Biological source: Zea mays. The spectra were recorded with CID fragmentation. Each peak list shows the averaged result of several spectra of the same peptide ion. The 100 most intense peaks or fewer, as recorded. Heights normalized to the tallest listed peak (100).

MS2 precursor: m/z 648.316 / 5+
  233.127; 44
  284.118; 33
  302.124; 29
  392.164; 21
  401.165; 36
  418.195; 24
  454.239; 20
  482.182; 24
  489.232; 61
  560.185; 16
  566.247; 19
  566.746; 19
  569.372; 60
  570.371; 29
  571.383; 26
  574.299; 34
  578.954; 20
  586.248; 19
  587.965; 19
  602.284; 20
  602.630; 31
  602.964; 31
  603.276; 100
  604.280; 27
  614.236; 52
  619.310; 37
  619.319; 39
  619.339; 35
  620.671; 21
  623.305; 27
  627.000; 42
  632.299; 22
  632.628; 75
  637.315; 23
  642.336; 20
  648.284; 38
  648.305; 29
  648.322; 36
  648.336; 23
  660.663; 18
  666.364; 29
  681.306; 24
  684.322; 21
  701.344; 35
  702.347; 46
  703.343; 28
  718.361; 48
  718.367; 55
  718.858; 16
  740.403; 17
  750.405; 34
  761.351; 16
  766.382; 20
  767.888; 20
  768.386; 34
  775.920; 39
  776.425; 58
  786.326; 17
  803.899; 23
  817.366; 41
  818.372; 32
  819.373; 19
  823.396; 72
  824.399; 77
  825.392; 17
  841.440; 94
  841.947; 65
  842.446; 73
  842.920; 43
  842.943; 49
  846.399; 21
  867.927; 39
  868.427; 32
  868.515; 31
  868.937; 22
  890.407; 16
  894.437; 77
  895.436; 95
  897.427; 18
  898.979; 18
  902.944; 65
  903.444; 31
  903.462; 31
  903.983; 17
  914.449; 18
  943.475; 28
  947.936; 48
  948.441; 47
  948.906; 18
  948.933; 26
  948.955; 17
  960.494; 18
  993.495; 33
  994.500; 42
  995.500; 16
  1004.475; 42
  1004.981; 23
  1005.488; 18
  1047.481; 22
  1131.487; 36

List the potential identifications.
TPLHVAALHGWHDVAEC[Carbamidomethyl]LVAN[Deamidated]GADVNAQDR (prob. 99%)

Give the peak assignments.
y3-NH3 (401.17), y3 (418.20), y4 (489.23), y11^2 (566.25), y11^2 iso1 (566.75), b16^3 (578.95), y5-NH3 (586.25), y5 (603.28), y5 iso1 (604.28), b6 (619.34), b17^3 (632.30), precursor^5 (648.31), y6-H2O (684.32), y6 (702.35), y6 iso1 (703.34), b13^2 (718.37), b13^2 iso1 (718.86), b14^2 (767.89), b14^2 iso1 (768.39), y7 (817.37), y7 iso1 (818.37), y7 iso2 (819.37), b16^2 (867.93), b16^2 iso1 (868.43), b16^2 iso2 (868.94), y25^3 (897.43), b17^2 (947.94), b17^2 iso1 (948.44), b17^2 iso2 (948.93), b17^2 iso2 (948.96), b18^2 (1004.48), b18^2 iso1 (1004.98), b18^2 iso2 (1005.49), y11 (1131.49)